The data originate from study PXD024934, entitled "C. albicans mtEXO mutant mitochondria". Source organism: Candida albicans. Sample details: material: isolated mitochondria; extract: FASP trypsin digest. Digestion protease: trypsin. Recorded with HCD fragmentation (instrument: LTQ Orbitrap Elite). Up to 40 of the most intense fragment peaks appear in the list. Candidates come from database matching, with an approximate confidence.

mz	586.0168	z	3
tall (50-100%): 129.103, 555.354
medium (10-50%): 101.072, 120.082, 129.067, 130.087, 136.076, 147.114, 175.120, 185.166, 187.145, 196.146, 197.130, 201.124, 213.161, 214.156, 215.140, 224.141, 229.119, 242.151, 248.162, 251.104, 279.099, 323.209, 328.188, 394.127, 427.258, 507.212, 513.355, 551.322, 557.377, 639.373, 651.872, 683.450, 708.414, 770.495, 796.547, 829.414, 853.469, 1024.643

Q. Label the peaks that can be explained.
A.
ion	m/z
a1	101.072
y1-H2O	129.103
y1-NH3	130.087
immonium Y	136.076
y1	147.114
internal IV-CO	185.166
internal IT-CO	187.145
internal IT-H2O	197.130
internal ID-CO	201.124
internal IV	213.161
a2	214.156
internal IT	215.140
b2-H2O	224.141
internal ID	229.119
b2	242.151
y2	248.162
internal DY-CO	251.104
internal DY	279.099
b3-H2O	323.209
internal VID	328.188
internal DYD	394.127
internal IDYD	507.212
b5-H2O	551.322
y5	555.354
y11^2	651.872
y6	683.450
y12^2	708.414
b7-H2O	829.414
y9	1024.643

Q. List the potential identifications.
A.
  QIVIDYDIIKPPITK - 99%